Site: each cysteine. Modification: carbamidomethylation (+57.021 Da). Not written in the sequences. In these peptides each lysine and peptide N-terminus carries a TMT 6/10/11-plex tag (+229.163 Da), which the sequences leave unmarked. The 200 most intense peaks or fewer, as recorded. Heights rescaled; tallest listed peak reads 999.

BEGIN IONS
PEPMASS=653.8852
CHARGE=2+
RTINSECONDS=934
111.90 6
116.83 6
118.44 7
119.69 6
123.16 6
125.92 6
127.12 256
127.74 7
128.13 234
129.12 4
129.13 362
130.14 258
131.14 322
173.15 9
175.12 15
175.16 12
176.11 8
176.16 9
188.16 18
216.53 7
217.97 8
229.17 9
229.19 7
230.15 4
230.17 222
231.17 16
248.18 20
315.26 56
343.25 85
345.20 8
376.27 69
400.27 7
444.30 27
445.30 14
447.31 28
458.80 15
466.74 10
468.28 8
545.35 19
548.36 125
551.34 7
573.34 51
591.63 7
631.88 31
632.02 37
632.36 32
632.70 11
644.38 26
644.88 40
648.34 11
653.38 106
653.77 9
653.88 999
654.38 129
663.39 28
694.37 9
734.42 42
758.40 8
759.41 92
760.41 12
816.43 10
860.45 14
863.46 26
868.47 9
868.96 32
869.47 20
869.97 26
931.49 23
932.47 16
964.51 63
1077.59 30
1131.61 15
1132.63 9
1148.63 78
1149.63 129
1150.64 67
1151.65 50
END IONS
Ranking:
#1 LTEADTAK - high, 99%
Molecular formula: C51[13C]8H101N11[15N]2O19
Calculated monoisotopic mass: 1305.7546 Da
Mass error: +1.0 ppm
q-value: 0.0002
Protein match: Multidrug resistance-associated protein 1 (ABCC1, Q5F364)
Precursor neutral mass: 1305.756 Da
Order taken from the database: none
Explained peaks:
653.88	parent^2+
129.13	tag reporter
131.14	tag reporter
130.14	tag reporter
127.12	tag reporter
128.13	tag reporter
230.17	tag ion
654.38	parent^2+ M+1
548.36	y3
759.41	b5
343.25	b1
376.27	y1
964.51	y7
315.26	a1
573.34	b3
734.42	y5
644.88	parent-H2O^2+
663.39	y4
447.31	y2
444.30	b2
863.46	y6
644.38	b4
931.49	b7
545.35	a3
231.17	tag ion M+1
445.30	b2 M+1
860.45	b6
760.41	b5 M+1

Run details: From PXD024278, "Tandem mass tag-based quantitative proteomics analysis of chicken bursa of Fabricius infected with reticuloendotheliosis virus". The specimen is from Gallus gallus. The sample: strain: specific-pathogen-free chicken; material: bursa of Fabricius; fraction: 5. Proteolysis: trypsin. MS/MS on Q Exactive Plus, fragmentation by HCD.